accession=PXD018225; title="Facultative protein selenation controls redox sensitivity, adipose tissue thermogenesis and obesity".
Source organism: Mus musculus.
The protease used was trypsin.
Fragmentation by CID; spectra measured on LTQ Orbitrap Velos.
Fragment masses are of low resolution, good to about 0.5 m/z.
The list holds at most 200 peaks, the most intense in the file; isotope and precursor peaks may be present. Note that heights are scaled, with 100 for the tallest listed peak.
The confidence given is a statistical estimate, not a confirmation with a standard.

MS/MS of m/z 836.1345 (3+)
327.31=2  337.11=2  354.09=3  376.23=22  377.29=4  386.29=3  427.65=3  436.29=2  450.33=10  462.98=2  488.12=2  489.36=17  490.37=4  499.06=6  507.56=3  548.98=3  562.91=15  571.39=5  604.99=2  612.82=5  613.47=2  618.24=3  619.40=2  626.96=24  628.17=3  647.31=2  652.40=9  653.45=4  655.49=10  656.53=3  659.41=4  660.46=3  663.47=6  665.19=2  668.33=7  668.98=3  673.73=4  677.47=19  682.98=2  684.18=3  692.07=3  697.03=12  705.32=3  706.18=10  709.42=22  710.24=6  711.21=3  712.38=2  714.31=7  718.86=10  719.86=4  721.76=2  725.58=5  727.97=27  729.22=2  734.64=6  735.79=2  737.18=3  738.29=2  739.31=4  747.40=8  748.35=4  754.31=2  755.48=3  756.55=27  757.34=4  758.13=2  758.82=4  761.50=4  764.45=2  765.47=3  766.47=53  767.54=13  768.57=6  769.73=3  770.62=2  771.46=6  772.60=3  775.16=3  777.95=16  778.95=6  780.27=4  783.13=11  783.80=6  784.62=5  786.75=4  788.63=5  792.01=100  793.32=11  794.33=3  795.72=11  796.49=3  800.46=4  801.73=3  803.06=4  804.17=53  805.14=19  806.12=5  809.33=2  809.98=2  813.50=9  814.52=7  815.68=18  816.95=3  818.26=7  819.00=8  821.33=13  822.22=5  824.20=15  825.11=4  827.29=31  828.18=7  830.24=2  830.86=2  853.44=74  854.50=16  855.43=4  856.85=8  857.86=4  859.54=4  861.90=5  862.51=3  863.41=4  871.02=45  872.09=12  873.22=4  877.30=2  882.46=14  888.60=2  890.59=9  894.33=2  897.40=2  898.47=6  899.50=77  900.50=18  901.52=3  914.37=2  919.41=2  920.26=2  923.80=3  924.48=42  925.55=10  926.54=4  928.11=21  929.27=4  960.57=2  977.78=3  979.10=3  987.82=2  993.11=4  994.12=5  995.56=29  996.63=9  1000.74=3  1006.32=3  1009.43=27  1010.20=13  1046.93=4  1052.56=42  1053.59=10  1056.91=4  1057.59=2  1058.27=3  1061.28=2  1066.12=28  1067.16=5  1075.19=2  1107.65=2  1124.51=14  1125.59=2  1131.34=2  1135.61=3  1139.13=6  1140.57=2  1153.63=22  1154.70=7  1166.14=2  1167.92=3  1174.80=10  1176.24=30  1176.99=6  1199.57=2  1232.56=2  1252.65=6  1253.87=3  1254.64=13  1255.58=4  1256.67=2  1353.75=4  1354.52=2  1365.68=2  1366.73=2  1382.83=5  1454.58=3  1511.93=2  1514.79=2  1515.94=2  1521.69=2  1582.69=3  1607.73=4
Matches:
- [TMT6plex]-RITNGQPQQTTGAASGGYIK[TMT6plex] (prob. 99%)
Modified residues: a TMT 6/10/11-plex tag on the N-terminus and a TMT 6/10/11-plex tag on K20 | Theoretical neutral mass: 2505.3705 Da | Error: +4.4 ppm | Share of listed intensity explained: 59% | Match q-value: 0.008 | Protein match: Synaptosomal-associated protein 23 (Snap23, O09044) | Species: Mus musculus | Order not shown by the fragments: I2-G5, P7-Q8
What each peak is: 792.01 = b13++, 899.50 = b6 or b16++, 853.44 = y6, 766.47 = y5, 804.17 = y14++, 871.02 = b15++, 924.48 = y7, 1052.56 = y9, 827.29 = b14++, 995.56 = y8, 1066.12 = b19++, 727.97 = b11++, 756.55 = b12++, 1009.43 = b18++, 626.96 = b9++, 709.42 = y4, 376.23 = y1, 1153.63 = y10, 928.11 = b17++, 677.47 = b10++, 489.36 = y2, 854.50 = y6 M+1, 562.91 = b8++, 1124.51 = b8, 882.46 = b6-NH3, 767.54 = y5 M+1, 1254.64 = y11, 783.13 = b13-H2O++, 450.33 = b6++, 1053.59 = y9 M+1, 718.86 = b11-H2O++, 925.55 = y7 M+1, 652.40 = y3, 890.59 = b16-H2O++, 1154.70 = y10 M+1, 1252.65 = b9, 771.46 = b5, 710.24 = y4 M+1, 1353.75 = b10, 653.45 = y3 M+1, 377.29 = y1 M+1, 490.37 = y2 M+1, 1255.58 = y11 M+1, 772.60 = b5 M+1, 386.29 = b1, 1125.59 = b8 M+1